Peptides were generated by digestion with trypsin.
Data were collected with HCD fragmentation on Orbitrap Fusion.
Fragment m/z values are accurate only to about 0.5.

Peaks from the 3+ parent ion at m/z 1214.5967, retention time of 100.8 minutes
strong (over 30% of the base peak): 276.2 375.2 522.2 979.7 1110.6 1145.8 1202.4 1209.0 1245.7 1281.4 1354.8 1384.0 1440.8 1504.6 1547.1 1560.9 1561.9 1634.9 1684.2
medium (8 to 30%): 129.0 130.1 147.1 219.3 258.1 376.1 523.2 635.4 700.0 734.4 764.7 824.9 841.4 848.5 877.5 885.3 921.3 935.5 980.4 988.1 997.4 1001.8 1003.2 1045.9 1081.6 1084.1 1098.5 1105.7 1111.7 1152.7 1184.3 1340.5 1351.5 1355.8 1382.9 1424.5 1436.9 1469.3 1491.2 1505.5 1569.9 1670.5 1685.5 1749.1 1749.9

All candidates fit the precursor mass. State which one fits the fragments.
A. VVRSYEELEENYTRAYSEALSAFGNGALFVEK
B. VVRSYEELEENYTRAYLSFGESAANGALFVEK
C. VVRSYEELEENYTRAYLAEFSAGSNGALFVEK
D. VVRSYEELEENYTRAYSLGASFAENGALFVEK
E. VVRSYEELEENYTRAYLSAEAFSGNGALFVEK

Answer A: VVRSYEELEENYTRAYSEALSAFGNGALFVEK. How many b and y ions does each candidate match? 22 for A, 14 for B, 14 for C, 15 for D and 16 for E.

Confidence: 0.99
Fragment assignments:
* 129.0 = y_1-H2O
* 147.1 = y_1
* 258.1 = y_2-H2O
* 276.2 = y_2
* 375.2 = y_3
* 522.2 = y_4
* 523.2 = y_4+i
* 635.4 = y_5
* 734.4 = b_6
* 877.5 = y_8
* 885.3 = b_14^2
* 979.7 = b_26^3
* 1001.8 = b_16^2
* 1003.2 = b_27^3
* 1045.9 = b_17^2
* 1081.6 = y_10
* 1105.7 = b_9
* 1145.8 = b_19^2
* 1152.7 = y_11
* 1202.4 = b_20^2
* 1245.7 = b_21^2
* 1281.4 = b_22^2
* 1354.8 = b_23^2
* 1504.6 = b_27^2
* 1560.9 = b_28^2
* 1684.2 = b_30^2